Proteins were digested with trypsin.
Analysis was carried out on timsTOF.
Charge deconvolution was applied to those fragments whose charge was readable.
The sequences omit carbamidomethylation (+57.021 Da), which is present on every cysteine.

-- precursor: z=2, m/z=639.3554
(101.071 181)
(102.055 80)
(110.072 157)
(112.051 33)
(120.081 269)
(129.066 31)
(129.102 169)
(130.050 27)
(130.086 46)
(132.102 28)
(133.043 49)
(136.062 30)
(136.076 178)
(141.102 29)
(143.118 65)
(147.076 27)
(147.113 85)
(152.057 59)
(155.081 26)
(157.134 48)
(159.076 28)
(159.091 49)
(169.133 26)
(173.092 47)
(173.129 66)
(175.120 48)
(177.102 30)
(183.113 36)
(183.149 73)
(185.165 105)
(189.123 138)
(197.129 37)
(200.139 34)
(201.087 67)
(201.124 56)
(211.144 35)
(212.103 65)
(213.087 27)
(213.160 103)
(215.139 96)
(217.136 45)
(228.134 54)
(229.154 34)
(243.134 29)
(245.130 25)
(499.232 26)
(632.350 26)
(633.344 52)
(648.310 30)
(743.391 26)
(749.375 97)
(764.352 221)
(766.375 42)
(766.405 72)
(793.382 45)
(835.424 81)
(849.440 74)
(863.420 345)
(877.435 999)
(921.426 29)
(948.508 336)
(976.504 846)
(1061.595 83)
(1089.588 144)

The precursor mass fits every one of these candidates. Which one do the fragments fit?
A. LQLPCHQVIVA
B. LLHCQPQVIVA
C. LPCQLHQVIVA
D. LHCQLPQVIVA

C

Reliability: very high, 98%
Annotation: b7 at 877.44; b8 at 976.50; a8 at 948.51; PCQLHQ internal at 764.35; immonium Q at 101.07; immonium H at 110.07; b9 at 1089.59; y2 at 189.12; b6 at 749.38; a9 at 1061.60; a7 at 849.44; a2 at 183.15; immonium C(cam) at 133.04; b2 at 211.14; b4 at 499.23